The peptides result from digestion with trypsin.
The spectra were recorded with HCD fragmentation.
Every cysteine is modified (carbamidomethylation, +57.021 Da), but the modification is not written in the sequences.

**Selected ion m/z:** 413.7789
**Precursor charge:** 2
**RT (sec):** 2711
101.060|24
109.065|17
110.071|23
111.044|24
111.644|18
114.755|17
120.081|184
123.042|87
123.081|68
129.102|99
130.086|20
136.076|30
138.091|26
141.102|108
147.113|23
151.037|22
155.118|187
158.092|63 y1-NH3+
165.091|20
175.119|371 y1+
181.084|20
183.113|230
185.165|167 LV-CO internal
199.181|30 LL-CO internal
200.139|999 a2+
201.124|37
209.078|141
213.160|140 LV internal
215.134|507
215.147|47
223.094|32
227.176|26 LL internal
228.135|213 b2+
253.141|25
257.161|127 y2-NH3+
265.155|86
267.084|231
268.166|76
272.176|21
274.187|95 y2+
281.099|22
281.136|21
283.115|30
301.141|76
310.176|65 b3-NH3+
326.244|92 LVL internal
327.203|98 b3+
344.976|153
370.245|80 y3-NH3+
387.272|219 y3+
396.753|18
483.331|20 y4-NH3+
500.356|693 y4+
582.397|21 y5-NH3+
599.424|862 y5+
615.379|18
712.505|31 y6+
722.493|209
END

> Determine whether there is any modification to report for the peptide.
No modifications to list.

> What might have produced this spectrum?
NLVLLVR (confidence 0.99)

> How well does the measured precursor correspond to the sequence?
-0.5 ppm, based on a calculated m/z of 413.7791.

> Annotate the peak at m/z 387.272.
At m/z 387.272: y3+, corresponding to the last 3 residues (LVR), charge 1+.

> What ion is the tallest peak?
The signal at m/z 200.139 corresponds to a2+, namely the first 2 residues (NL), charge 1+, minus CO.